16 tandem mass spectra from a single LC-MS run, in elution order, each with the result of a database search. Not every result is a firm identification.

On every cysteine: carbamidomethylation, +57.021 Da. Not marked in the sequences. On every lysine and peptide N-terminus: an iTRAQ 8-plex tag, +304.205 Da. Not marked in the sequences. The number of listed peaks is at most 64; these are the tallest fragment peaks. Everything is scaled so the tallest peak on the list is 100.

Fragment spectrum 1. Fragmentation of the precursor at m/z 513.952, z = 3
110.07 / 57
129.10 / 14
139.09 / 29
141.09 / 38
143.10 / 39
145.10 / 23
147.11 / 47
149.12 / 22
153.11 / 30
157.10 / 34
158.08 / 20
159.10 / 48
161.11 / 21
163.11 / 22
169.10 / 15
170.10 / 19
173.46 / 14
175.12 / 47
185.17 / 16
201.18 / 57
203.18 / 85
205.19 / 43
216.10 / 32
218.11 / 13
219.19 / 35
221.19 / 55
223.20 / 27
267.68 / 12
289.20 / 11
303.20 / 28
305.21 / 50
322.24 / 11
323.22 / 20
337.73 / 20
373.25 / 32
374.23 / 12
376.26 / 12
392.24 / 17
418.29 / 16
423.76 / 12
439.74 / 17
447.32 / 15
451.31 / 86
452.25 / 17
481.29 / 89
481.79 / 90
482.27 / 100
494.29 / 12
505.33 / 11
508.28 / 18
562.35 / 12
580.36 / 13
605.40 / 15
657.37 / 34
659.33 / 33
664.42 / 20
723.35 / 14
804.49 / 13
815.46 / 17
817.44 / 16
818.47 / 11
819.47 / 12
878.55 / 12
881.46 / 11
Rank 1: unidentified

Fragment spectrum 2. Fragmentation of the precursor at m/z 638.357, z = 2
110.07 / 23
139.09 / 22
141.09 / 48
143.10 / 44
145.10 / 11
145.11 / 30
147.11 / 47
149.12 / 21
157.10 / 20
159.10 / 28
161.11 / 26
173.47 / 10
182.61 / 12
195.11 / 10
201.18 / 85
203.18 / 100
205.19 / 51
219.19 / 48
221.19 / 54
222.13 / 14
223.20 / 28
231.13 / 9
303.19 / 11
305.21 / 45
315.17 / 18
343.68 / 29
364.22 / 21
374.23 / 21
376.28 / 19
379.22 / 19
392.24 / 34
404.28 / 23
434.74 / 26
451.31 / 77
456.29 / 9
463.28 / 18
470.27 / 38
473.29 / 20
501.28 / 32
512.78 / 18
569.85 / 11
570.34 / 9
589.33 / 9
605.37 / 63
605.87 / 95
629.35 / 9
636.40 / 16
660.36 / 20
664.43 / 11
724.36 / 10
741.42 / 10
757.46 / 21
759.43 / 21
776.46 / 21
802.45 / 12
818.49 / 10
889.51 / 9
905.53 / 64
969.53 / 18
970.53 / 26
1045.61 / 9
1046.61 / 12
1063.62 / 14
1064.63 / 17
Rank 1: unknown

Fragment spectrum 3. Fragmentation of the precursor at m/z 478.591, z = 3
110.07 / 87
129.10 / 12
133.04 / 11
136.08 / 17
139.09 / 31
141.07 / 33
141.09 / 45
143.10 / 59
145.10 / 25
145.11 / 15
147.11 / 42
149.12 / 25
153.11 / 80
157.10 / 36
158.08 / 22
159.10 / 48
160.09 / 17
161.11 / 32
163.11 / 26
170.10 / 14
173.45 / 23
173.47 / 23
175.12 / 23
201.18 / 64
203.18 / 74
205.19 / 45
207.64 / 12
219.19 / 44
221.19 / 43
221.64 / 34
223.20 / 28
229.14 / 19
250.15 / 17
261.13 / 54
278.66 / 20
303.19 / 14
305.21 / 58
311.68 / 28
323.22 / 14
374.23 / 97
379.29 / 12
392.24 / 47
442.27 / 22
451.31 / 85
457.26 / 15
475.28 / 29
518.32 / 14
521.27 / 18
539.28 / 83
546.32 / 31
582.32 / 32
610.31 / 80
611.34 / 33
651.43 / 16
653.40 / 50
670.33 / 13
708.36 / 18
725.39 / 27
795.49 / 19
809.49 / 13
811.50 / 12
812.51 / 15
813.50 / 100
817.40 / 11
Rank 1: SM[+15.9949]AVNCK, probable
Annotated peaks:
y1: 451.31
y2: 611.34
y3: 725.39
b1: 392.24
b2: 539.28
b3: 610.31
y3-NH3: 708.36
b2-CH4SO: 475.28
b2-H2O: 521.27
b3-CH4SO: 546.32
a3: 582.32
C(cam) immonium: 133.04
intact tag: 305.21

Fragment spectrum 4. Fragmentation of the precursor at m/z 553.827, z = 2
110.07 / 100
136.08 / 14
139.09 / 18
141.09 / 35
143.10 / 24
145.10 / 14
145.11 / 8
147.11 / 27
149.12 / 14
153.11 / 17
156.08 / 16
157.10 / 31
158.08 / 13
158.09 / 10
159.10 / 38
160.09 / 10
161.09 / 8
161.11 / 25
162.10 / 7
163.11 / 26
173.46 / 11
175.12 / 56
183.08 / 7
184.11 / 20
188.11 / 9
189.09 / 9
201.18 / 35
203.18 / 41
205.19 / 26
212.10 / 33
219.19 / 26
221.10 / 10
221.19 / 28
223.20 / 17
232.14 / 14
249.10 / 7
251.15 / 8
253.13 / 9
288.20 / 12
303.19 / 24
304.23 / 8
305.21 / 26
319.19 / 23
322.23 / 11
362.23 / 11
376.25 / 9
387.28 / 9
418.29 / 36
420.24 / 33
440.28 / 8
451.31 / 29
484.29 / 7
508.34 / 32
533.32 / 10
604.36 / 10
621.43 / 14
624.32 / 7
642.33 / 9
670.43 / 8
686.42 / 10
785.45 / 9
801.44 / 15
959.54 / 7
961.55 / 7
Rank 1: unassigned

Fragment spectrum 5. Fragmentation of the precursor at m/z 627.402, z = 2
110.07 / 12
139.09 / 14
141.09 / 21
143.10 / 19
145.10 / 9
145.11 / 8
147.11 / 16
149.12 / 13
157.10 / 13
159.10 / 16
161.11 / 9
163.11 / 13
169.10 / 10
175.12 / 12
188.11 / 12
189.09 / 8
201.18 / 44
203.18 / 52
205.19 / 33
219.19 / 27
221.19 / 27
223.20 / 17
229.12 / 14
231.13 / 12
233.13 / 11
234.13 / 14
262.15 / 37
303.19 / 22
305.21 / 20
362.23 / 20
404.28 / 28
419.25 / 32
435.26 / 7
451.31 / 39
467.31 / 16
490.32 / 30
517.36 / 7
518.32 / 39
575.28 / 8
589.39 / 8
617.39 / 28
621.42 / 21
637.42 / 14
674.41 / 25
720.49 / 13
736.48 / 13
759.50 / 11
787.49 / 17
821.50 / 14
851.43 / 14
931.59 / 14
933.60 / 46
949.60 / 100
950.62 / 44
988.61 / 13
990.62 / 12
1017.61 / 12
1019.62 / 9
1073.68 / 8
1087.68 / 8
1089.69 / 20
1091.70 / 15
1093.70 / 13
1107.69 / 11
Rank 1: GGVVVSK, uncertain
Annotated peaks:
y1: 451.31
y3: 637.42
y4: 736.48
b1: 362.23
b2: 419.25
b3: 518.32
b4: 617.39
a3: 490.32
a4: 589.39
intact tag: 305.21

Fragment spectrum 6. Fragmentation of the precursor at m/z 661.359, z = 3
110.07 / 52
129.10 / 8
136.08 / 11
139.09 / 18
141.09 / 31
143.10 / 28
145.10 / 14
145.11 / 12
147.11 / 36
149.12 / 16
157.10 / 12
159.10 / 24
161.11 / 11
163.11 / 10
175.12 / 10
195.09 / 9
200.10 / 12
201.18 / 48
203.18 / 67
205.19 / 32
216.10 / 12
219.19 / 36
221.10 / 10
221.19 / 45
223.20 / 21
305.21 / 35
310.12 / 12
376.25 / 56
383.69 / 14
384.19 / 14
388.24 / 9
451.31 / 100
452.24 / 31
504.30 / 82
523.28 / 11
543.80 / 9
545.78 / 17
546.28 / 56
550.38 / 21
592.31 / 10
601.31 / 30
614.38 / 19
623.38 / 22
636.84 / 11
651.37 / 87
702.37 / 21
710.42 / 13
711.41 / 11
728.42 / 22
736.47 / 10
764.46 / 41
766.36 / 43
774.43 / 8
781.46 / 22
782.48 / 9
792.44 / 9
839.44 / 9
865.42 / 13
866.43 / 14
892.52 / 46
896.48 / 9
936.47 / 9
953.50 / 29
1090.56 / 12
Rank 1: AQFIQHGDACVK, secure
Annotated peaks:
y1: 451.31
y2: 550.38
y3: 710.42
y4: 781.46
y5: 896.48
y6: 953.50
y7: 1090.56
y7++: 545.78
b1: 376.25
b2: 504.30
b3: 651.37
b4: 764.46
b5: 892.52
b7++: 543.80
b8++: 601.31
b9++: 636.84
y6-NH3: 936.47
b8-H2O++: 592.31
a3: 623.38
a4: 736.47
int HG: 195.09
int HGD: 310.12
H immonium: 110.07

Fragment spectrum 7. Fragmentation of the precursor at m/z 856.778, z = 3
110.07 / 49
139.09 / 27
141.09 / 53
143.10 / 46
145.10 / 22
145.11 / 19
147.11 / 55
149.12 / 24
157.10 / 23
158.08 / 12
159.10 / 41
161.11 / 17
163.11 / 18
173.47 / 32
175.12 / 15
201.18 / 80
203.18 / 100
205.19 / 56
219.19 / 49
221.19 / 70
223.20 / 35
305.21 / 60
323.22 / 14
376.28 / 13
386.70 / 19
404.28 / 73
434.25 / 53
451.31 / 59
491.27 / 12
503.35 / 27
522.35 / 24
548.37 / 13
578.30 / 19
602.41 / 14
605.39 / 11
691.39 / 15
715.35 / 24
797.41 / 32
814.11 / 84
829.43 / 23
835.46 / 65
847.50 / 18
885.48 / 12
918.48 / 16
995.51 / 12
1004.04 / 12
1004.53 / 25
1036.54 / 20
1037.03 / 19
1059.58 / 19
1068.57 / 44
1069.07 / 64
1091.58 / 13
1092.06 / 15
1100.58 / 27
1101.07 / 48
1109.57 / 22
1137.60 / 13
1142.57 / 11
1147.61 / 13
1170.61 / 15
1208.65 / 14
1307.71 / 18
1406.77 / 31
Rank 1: EGSHGLSM[+15.9949]LGRPDIEM[+15.9949]AK, probable
Annotated peaks:
y1: 451.31
y2: 522.35
b1: 434.25
b2: 491.27
b3: 578.30
b4: 715.35
b5++: 386.70
y3-CH4SO: 605.39
y14-H2O++: 918.48
H immonium: 110.07

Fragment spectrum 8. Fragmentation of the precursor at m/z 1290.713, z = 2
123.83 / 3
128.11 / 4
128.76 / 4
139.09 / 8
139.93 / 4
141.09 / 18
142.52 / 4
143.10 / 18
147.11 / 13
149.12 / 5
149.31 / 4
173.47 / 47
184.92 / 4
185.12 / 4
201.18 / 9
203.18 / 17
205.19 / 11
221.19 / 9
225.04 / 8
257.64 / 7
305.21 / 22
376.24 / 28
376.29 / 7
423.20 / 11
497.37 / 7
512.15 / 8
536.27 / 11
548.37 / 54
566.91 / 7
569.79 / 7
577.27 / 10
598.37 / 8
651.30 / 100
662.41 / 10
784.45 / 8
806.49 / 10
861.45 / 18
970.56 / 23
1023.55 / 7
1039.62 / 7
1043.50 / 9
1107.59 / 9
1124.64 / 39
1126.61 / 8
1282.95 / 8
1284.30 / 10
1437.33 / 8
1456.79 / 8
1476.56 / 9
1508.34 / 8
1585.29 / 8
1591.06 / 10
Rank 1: ACDPIYKPGPPNNPK, secure
Annotated peaks:
y2: 548.37
y3: 662.41
y6: 970.56
y8: 1124.64
b1: 376.24
b2: 536.27
b3: 651.30
b5: 861.45
b7: 1456.79
y8-NH3: 1107.59
int PPNN: 423.20
int PGPPNN: 577.27

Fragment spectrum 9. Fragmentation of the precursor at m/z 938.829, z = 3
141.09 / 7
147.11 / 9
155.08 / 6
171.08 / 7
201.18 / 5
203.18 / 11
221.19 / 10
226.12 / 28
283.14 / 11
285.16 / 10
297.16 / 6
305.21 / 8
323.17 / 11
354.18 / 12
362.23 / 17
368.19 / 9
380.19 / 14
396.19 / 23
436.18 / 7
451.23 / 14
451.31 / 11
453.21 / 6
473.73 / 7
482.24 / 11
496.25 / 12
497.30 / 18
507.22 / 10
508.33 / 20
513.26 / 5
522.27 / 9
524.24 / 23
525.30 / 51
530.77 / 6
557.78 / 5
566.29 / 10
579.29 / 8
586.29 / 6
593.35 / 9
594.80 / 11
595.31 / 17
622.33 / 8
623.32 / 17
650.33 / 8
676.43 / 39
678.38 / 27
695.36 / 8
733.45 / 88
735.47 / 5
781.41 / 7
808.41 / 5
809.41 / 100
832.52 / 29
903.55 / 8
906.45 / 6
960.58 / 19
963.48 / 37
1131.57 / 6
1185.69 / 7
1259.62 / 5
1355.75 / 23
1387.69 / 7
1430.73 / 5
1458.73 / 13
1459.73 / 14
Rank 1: no peptide assigned

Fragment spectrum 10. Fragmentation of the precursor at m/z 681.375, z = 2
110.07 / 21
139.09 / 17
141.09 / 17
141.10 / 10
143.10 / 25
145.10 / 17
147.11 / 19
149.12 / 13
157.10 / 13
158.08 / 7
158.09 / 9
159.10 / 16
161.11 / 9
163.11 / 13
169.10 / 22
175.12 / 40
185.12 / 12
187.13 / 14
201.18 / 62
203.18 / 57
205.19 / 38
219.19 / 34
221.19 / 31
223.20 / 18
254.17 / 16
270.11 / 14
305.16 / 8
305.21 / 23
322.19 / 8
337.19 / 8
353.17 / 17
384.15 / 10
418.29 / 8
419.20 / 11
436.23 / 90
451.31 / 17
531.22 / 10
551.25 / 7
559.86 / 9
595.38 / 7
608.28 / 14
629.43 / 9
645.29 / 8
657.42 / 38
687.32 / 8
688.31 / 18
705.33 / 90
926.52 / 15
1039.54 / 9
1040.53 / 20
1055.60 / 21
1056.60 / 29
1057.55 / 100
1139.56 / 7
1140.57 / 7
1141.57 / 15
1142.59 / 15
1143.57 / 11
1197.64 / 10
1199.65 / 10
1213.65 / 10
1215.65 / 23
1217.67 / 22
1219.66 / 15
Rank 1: none found

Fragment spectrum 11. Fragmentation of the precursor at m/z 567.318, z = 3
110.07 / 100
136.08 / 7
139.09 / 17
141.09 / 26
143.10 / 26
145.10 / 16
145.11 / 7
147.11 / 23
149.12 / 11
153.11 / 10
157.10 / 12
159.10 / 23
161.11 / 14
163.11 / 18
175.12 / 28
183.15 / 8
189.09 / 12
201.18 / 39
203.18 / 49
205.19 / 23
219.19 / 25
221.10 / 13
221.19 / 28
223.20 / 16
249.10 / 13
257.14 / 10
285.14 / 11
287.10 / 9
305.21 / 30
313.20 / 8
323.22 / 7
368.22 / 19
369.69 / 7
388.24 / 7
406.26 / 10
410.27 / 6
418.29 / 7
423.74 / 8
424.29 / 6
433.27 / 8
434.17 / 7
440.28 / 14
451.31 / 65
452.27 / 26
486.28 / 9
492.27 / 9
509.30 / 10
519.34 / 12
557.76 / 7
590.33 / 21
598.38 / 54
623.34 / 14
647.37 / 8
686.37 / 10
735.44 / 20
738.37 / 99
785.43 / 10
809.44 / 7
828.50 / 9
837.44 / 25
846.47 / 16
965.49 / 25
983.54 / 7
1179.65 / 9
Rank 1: FGNDVQHFK, probable
Annotated peaks:
y1: 451.31
y2: 598.38
y3: 735.44
y3++: 368.22
b2: 509.30
b3: 623.34
b4: 738.37
b5: 837.44
b6: 965.49
y4-NH3: 846.47
y4-NH3++: 423.74
a5: 809.44
int GND: 287.10
H immonium: 110.07

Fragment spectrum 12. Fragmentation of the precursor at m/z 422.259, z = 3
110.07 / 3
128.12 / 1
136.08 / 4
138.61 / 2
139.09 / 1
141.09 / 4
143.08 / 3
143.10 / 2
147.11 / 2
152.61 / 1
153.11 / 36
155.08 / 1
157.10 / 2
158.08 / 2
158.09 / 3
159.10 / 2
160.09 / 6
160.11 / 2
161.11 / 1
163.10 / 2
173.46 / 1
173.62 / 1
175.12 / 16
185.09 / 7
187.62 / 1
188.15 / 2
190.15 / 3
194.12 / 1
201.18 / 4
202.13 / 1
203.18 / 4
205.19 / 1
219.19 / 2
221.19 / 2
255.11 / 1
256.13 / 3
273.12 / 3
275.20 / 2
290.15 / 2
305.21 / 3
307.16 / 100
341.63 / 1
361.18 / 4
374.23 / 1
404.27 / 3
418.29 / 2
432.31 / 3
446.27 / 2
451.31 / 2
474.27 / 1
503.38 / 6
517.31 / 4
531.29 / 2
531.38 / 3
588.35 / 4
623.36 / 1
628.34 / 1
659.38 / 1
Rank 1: not identified

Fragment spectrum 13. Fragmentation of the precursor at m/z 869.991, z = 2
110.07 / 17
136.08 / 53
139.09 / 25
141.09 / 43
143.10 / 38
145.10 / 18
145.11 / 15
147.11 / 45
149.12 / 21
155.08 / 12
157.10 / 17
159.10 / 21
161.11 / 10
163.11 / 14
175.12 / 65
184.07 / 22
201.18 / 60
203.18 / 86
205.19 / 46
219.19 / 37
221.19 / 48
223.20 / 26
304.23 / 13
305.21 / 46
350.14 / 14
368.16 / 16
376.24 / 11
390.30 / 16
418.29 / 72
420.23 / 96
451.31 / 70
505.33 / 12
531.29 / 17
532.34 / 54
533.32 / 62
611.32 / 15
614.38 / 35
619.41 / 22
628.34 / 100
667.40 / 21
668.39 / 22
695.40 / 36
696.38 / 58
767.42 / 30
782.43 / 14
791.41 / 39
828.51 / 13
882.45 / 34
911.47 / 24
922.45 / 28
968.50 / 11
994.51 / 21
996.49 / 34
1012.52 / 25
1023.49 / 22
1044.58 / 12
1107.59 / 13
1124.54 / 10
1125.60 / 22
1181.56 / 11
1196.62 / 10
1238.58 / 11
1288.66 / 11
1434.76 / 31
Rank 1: LNYSETLYK, uncertain; INYSETLYK, uncertain
I/L variants: identical fragment masses.
Annotated peaks (best match):
y1: 451.31
y2: 614.38
y4: 828.51
y6: 1044.58
b1: 418.29
b2: 532.34
b3: 695.40
b4: 782.43
b5: 911.47
b6: 1012.52
b7: 1125.60
b8: 1288.66
b6-H2O: 994.51
b7-H2O: 1107.59
a1: 390.30
a3: 667.40
Y immonium: 136.08

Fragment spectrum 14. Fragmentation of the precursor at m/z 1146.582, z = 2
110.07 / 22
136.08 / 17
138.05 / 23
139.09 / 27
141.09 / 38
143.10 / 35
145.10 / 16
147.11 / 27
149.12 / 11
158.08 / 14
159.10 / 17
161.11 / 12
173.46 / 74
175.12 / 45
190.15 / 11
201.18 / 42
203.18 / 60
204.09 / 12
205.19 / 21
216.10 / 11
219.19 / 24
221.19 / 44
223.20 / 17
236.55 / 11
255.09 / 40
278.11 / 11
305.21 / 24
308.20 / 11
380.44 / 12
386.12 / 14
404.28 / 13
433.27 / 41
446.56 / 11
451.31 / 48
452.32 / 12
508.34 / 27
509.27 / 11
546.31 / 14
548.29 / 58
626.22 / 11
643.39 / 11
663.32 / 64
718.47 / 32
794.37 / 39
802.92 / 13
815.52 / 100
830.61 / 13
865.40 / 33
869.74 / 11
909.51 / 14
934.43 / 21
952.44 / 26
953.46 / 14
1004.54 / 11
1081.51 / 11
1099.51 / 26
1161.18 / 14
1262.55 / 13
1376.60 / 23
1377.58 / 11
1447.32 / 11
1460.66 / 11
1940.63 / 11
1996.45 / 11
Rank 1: QDDMASFYNTPPLGK, secure
Annotated peaks:
y2: 508.34
y4: 718.47
y5: 815.52
b1: 433.27
b2: 548.29
b3: 663.32
b4: 794.37
b5: 865.40
b6: 952.44
b7: 1099.51
b8: 1262.55
b9: 1376.60
b6-H2O: 934.43
b7-H2O: 1081.51
b10-NH3: 1460.66
Y immonium: 136.08

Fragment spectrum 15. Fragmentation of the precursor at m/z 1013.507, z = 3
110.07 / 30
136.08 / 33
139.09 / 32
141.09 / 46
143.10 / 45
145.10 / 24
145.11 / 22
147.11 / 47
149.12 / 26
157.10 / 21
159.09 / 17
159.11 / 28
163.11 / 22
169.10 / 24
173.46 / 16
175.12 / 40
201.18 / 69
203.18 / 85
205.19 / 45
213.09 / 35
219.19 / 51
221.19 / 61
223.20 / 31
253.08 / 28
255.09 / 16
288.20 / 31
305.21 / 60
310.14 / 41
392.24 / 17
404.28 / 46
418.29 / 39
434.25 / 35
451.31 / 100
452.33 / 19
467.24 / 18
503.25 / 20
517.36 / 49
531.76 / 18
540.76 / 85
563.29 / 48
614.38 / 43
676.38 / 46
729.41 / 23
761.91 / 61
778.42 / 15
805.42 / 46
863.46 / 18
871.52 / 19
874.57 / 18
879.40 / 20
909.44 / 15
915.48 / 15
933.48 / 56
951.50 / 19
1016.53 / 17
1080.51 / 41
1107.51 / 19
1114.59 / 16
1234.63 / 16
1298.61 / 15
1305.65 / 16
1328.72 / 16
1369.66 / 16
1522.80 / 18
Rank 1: EEIEQM[+15.9949]FAAFPPDVTGNLDYK, secure
Annotated peaks:
y1: 451.31
y2: 614.38
y3: 729.41
y7: 1114.59
y9: 1328.72
y11: 1522.80
y11++: 761.91
b1: 434.25
b2: 563.29
b3: 676.38
b4: 805.42
b5: 933.48
b6: 1080.51
b8: 1298.61
b9: 1369.66
b5-H2O: 915.48
b8-CH4SO: 1234.63
b9-CH4SO: 1305.65
int PPD: 310.14
Y immonium: 136.08

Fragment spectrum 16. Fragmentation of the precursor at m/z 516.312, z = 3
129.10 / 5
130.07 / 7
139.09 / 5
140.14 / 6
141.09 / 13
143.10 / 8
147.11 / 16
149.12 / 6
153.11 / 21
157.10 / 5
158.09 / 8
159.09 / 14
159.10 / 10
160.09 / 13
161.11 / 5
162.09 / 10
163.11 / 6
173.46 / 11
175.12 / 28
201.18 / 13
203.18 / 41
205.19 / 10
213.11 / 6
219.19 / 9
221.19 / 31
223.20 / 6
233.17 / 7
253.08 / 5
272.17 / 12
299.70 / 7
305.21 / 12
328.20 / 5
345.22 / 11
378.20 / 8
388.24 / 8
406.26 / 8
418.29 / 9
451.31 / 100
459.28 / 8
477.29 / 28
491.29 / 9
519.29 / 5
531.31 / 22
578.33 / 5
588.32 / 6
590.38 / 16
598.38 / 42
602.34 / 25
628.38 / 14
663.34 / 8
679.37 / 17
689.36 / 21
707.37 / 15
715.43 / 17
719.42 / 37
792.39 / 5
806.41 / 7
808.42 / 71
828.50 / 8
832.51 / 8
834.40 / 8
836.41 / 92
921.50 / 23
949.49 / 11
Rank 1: TAIEILAWGLR, secure
Annotated peaks:
y1: 175.12
y3: 345.22
y4: 531.31
y5: 602.34
y6: 715.43
y7: 828.50
b1: 406.26
b2: 477.29
b3: 590.38
b4: 719.42
b5: 832.51
y1-NH3: 158.09
y3-NH3: 328.20
W immonium: 159.09

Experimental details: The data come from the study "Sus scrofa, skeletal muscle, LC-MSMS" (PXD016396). Taxon: Sus scrofa domesticus. Recorded for this sample: run type: fraction series; strain: Duroc x Landrace x Large White crossbred; material: longissimus dorsi skeletal muscle; multiplexed diets: control (1.31% lysine), lysine deficiency (0.83% lysine), lysine rescue, pooled reference; fraction: 14. The proteins were cleaved with trypsin. Fragmentation by HCD; spectra measured on Orbitrap Fusion.